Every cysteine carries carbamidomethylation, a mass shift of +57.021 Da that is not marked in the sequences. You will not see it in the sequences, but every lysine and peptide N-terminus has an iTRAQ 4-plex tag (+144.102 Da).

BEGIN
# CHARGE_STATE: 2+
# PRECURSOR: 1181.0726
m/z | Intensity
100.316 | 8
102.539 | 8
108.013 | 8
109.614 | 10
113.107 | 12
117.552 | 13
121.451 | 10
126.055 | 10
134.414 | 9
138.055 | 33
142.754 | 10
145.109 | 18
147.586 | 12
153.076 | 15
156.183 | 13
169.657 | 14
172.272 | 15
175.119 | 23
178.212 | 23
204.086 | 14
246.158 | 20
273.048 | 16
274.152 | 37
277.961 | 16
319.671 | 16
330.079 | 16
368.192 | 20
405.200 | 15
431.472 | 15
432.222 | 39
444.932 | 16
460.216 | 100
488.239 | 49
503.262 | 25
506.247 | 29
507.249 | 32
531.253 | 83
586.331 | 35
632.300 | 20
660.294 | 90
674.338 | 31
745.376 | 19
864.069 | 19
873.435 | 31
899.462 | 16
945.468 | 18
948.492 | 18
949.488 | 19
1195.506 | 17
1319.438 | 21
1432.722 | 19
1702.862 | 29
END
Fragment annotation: 145.109 [whole tag] | 175.119 [y1] | 246.158 [a1] | 274.152 [b1] | 432.222 [a3] | 460.216 [b3] | 503.262 [a4] | 531.253 [b4] | 586.331 [y6] | 632.300 [a5] | 660.294 [b5] | 948.492 [y10] | 949.488 [y10 iso1] | 1432.722 [y14]
Match: EGEAEPTAEQNLGASFPLGGSR
Certainty: probable, 90%
Chemical formula: C97[13C]3H157N28[15N]O37
Monoisotopic mass: 2360.1366 Da
Explained intensity: 44%
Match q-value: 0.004
Protein: Spermatogenesis associated 31 subfamily D, member 1D (Spata31d1d, E9Q5W2)
Precursor neutral mass: 2360.131 Da
Order not shown by the fragments: G2-E3, P6-A8, E9-L12, G13-F16, P17-S21

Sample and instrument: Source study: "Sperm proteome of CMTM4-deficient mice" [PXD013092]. Source organism: Mus musculus. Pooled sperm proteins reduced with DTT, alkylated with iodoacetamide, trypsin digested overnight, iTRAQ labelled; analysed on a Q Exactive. Conditions of this sample: material: sperm; itraq mix: Cmtm4 knockout and wild type. Enzymatic digestion was performed using trypsin. Instrument: Q Exactive.